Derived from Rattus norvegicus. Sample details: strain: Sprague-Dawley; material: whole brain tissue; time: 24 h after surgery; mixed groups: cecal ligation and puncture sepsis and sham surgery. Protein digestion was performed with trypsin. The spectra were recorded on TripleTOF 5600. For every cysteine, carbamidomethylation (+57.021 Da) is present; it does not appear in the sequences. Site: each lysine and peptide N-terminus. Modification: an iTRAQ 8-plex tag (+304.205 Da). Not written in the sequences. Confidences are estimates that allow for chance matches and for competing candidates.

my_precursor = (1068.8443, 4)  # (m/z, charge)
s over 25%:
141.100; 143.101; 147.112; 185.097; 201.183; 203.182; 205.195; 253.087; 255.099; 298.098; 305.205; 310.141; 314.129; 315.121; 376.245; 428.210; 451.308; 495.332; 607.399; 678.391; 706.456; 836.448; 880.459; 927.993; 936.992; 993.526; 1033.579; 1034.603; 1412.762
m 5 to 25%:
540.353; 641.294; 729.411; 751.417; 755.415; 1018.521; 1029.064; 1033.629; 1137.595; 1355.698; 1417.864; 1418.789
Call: AFNNKGDGPYSLIAVINSAQDAPSEAPTEVGVK [good]
Chemical formula: C168[13C]21H303N48[15N]3O60; Species: Rattus norvegicus; Neutral mass: 4271.348 Da; Stretches of unproven order: F2-N4, K5-D7, Y10-S11, I13-A14, V15-A26, P27-V30, G31-K33
Marked peaks: y3 (607.40) | y7 (1033.63) | b1 (376.25) | b4 (751.42) | b7^2 (678.39) | b8 (1412.76) | b9^2 (755.42) | b11^2 (880.46) | b12^2 (936.99) | b14^2 (1029.06) | y17-H2O^2 (993.53) | b12-H2O^2 (927.99) | a2 (495.33)